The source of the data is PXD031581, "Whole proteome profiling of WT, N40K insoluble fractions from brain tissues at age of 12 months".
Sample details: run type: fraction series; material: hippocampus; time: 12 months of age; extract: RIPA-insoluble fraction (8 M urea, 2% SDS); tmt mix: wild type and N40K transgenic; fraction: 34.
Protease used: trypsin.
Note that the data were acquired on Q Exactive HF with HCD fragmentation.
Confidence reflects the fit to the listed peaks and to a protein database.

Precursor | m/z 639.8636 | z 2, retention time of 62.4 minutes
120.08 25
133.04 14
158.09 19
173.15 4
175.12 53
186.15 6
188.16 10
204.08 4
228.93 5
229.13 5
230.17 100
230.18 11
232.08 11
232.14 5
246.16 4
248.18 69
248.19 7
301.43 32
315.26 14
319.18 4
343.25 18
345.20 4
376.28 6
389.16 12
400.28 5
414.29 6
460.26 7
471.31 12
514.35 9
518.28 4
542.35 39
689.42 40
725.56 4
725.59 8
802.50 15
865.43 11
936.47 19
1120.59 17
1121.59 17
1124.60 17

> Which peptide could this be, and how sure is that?
(tmt)-LAGAFLAC(cam)AR
Confidence: confident, 99%

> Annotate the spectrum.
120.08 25 immonium F
133.04 14 immonium C(cam)
158.09 19 y1-NH3
173.15 4 unassigned
175.12 53 y1
186.15 6 unassigned
188.16 10 unassigned
204.08 4 internal-AC(cam)-CO
228.93 5 unassigned
229.13 5 y2-NH3
230.17 100 cleaved tag
230.18 11 unassigned
232.08 11 internal-AC(cam)
232.14 5 unassigned
246.16 4 y2
248.18 69 unassigned
248.19 7 unassigned
301.43 32 unassigned
315.26 14 a1
319.18 4 unassigned
343.25 18 b1
345.20 4 unassigned
376.28 6 unassigned
389.16 12 y3-NH3
400.28 5 unassigned
414.29 6 b2
460.26 7 unassigned
471.31 12 b3
514.35 9 a4
518.28 4 unassigned
542.35 39 b4
689.42 40 b5
725.56 4 unassigned
725.59 8 unassigned
802.50 15 b6
865.43 11 y8
936.47 19 y9
1120.59 17 unassigned
1121.59 17 unassigned
1124.60 17 unassigned